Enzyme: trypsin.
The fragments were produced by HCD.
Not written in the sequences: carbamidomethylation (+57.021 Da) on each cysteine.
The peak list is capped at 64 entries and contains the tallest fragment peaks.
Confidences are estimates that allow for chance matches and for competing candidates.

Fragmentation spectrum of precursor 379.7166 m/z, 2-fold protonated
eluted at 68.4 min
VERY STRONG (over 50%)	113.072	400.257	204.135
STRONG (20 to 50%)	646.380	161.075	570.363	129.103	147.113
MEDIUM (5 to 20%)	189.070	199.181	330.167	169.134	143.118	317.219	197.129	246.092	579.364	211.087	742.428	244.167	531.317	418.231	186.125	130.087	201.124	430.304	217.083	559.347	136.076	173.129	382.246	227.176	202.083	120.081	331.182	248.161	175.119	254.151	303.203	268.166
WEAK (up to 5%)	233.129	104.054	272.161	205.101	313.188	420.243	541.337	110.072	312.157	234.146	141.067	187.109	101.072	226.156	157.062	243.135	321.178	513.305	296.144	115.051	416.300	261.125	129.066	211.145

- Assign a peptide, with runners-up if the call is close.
  GMGIPVGK - 0.99

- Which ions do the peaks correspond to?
  * 104.054 = immonium M
* 129.103 = y1-H2O
* 130.087 = y1-NH3
* 147.113 = y1
* 161.075 = a2
* 186.125 = y2-H2O
* 187.109 = y2-NH3
* 189.070 = b2
* 204.135 = y2
* 246.092 = b3
* 254.151 = PVG internal
* 268.166 = GIP internal
* 303.203 = y3
* 382.246 = y4-H2O
* 400.257 = y4
* 570.363 = y6